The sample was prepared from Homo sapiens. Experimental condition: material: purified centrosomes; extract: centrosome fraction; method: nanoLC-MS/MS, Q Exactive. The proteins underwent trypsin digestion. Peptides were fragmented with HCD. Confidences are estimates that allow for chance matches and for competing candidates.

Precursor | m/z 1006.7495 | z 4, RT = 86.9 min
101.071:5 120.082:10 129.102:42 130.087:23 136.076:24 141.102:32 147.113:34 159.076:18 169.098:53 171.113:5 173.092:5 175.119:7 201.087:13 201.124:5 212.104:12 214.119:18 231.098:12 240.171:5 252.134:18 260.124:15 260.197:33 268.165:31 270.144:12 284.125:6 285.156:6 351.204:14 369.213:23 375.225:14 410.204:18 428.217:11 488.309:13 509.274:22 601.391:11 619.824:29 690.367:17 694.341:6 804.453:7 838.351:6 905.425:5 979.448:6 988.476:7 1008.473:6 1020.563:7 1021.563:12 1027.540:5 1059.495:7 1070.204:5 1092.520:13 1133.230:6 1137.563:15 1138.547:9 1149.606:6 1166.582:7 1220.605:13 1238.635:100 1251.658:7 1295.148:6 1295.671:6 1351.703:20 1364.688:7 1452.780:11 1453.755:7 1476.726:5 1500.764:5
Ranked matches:
#1 TGTPAVTSTSSASSSLGEKPSAFYQQTLPNSHLTEEALK via the M+1 peak: 65%
#2 TGTPAVTSTSSASSSLGEKPSAFYQ(deam)QTLPNSHLTEEALK: 15%
#3 TGTPAVTSTSSASSSLGEKPSAFYQQ(deam)TLPNSHLTEEALK: 10%
Source protein: Centrosome-associated protein ALMS1 (ALMS1, Q8TCU4); Protein positions: 848-886; Species: Homo sapiens; Observed mass: 4022.969 Da (M+1 peak)
Fragment assignments, assuming the first: {"147.11": "y1 +K", "260.20": "y2 +L", "690.37": "y6", "1027.54": "y9 +SHL", "1238.64": "y11 +PN", "619.82": "y11++", "1452.78": "y13 +TL", "1137.56": "y20++", "159.08": "b2 +TG", "260.12": "b3 +T", "428.22": "b5 +PA", "129.10": "y1-H2O", "130.09": "y1-NH3", "410.20": "b5-H2O", "509.27": "b6-H2O", "141.10": "int. PA-CO", "169.10": "int. PA", "171.11": "int. AV", "173.09": "int. EA-CO", "201.09": "int. EA", "201.12": "int. VT", "212.10": "int. PN", "231.10": "int. TE", "252.13": "int. TPA-H2O", "268.17": "int. PAV", "270.14": "int. TPA", "369.21": "int. TPAV", "101.07": "immonium Q", "120.08": "immonium F", "136.08": "immonium Y"}